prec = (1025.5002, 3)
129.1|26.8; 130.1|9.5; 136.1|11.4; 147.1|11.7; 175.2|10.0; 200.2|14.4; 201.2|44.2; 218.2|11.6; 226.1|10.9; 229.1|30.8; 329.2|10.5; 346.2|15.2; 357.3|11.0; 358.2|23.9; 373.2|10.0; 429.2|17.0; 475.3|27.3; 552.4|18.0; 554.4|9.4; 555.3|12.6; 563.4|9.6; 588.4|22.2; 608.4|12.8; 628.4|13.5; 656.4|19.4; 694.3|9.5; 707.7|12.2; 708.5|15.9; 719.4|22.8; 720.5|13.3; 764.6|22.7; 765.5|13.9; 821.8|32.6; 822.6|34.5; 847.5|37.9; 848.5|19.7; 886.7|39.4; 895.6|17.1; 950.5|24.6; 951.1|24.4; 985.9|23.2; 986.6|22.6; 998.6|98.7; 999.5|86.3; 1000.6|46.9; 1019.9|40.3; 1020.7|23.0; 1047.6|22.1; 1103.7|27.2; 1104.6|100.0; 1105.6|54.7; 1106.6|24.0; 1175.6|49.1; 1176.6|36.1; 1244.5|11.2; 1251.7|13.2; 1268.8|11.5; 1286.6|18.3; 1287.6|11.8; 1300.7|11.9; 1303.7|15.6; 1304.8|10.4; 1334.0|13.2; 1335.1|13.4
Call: DLEAKVKDQEEELDEQAGSIQMLEQAK - 99%
PTMs: none | Mass error: +0.9 ppm | Share of listed intensity explained: 55% | Backbone bonds with an ion: 18 of 26 | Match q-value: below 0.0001 | Protein: Unconventional myosin-XVIIIa (Myo18a, Q9JMH9) | Position in protein: 1542-1568 | Taxon: Mus musculus | Neutral mass: 3073.479 Da | Order not shown by the fragments: D1-L2, K5-V6, K7-E11, E12-L13, S19-I20
Annotation:
129.1|26.8 <y1-H2O>; 130.1|9.5 <unassigned>; 136.1|11.4 <unassigned>; 147.1|11.7 <y1>; 175.2|10.0 <unassigned>; 200.2|14.4 <y2-H2O>; 201.2|44.2 <a2>; 218.2|11.6 <y2>; 226.1|10.9 <unassigned>; 229.1|30.8 <b2>; 329.2|10.5 <unassigned>; 346.2|15.2 <y3>; 357.3|11.0 <unassigned>; 358.2|23.9 <b3>; 373.2|10.0 <unassigned>; 429.2|17.0 <b4>; 475.3|27.3 <y4>; 552.4|18.0 <unassigned>; 554.4|9.4 <unassigned>; 555.3|12.6 <unassigned>; 563.4|9.6 <unassigned>; 588.4|22.2 <y5>; 608.4|12.8 <unassigned>; 628.4|13.5 <a6>; 656.4|19.4 <b6>; 694.3|9.5 <unassigned>; 707.7|12.2 <unassigned>; 708.5|15.9 <unassigned>; 719.4|22.8 <y6>; 720.5|13.3 <y6 iso1>; 764.6|22.7 <b13^2+>; 765.5|13.9 <unassigned>; 821.8|32.6 <b14^2+>; 822.6|34.5 <unassigned>; 847.5|37.9 <y7>; 848.5|19.7 <y7 iso1>; 886.7|39.4 <b15^2+>; 895.6|17.1 <y16^2+>; 950.5|24.6 <b16^2+>; 951.1|24.4 <unassigned>; 985.9|23.2 <b17^2+>; 986.6|22.6 <unassigned>; 998.6|98.7 <unassigned>; 999.5|86.3 <unassigned>; 1000.6|46.9 <unassigned>; 1019.9|40.3 <unassigned>; 1020.7|23.0 <unassigned>; 1047.6|22.1 <y9>; 1103.7|27.2 <unassigned>; 1104.6|100.0 <y10>; 1105.6|54.7 <y10 iso1>; 1106.6|24.0 <unassigned>; 1175.6|49.1 <y11>; 1176.6|36.1 <y11 iso1>; 1244.5|11.2 <b22^2+>; 1251.7|13.2 <unassigned>; 1268.8|11.5 <unassigned>; 1286.6|18.3 <unassigned>; 1287.6|11.8 <unassigned>; 1300.7|11.9 <b23^2+>; 1303.7|15.6 <y12>; 1304.8|10.4 <y12 iso1>; 1334.0|13.2 <unassigned>; 1335.1|13.4 <unassigned>

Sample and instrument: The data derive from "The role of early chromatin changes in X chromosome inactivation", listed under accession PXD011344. Organism(s): Mus musculus. The sample: strain: TX1072 female embryonic stem cell line or derived clone; material: embryonic stem cell nuclear extract; extract: anti-FLAG immunoprecipitation, on-bead digest. For digestion, trypsin was used. Peptides were fragmented with HCD and the spectra were recorded on Orbitrap Fusion. Expect fragment mass errors of up to 0.5 m/z.